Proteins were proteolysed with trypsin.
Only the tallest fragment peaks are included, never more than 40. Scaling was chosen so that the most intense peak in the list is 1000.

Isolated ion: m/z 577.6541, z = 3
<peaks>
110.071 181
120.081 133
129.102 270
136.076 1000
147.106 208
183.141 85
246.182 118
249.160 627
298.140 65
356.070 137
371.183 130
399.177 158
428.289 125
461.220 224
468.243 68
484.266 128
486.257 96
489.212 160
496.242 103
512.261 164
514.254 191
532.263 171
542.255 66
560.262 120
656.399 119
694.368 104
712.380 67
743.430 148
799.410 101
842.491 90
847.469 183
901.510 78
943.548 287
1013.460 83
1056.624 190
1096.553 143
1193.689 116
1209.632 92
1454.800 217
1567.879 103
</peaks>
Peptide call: YIGGFHLTVSPEAIVK (99%)
Elemental formula: C82H127N19O22
Precursor mass error: +0.1 ppm
Backbone bonds with an ion: 9 of 15
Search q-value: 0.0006
Neutral mass: 1729.940 Da
Assigned peaks:
ion	m/z
Imm-H	110.07
Imm-F	120.08
y1-H2O	129.10
Imm-Y	136.08
y2	246.18
a2	249.16
int PEA	298.14
int GGFH	399.18
y6	656.40
y7	743.43
y8	842.49
y9	943.55
y10	1056.62
y11	1193.69
y14	1454.80
y15	1567.88